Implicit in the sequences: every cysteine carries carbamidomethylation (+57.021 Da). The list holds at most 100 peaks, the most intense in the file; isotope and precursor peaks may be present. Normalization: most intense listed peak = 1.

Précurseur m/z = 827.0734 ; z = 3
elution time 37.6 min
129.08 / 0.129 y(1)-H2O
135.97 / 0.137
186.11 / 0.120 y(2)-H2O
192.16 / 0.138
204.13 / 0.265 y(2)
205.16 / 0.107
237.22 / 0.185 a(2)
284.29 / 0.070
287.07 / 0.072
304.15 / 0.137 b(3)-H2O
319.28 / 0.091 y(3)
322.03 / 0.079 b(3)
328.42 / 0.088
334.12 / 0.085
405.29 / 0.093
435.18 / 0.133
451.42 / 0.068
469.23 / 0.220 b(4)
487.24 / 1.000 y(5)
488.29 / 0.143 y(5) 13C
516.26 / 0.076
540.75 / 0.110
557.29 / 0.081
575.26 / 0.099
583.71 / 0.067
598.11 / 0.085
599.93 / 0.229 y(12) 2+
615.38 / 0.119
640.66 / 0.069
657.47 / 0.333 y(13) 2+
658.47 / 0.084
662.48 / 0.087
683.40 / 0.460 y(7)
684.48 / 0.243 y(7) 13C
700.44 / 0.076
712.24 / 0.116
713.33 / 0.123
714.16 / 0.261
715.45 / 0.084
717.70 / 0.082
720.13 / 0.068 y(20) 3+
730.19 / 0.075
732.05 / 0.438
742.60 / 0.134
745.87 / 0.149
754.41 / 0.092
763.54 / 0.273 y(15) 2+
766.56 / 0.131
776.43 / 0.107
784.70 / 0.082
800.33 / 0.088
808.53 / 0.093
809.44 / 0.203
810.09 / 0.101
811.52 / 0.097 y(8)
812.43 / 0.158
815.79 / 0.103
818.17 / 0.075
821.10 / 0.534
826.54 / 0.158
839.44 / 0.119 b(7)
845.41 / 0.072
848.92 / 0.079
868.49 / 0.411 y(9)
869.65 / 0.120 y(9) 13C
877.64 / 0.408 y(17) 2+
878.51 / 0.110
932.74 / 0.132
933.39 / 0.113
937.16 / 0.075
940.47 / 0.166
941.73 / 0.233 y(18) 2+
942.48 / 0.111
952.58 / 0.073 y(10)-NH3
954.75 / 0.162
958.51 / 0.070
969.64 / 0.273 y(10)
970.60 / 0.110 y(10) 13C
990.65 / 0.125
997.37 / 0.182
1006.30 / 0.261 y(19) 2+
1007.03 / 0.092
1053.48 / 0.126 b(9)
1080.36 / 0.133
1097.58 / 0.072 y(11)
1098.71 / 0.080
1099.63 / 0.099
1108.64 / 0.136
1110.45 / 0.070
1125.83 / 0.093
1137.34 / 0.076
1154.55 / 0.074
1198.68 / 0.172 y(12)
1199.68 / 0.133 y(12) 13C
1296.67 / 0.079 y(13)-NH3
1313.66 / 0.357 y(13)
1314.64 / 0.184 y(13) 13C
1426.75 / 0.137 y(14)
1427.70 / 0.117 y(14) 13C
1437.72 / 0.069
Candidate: YTGM(+15.99)EQLDVIDTQTGKPVPADGK
Chance of being right: 99%
Runners-up: none found
Elemental formula: C106H171N27O39S
Error: +1.4 ppm
Cleavages seen: 17 of 22
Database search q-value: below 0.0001
Residues whose order the peaks leave open: Y1-G3, P17-V18, P19-A20, G22-K23

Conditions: The origin of the sample is Arabidopsis thaliana. Recorded for this sample: treatment: CLE45 peptide; material: roots; dose: 20 nM; time: 3 h treatment; extract: anti-GFP immunoprecipitate, gel lane 15-250 kDa. The protease used was trypsin. Instrument = Orbitrap Fusion. Fragment tolerance: 0.5 m/z.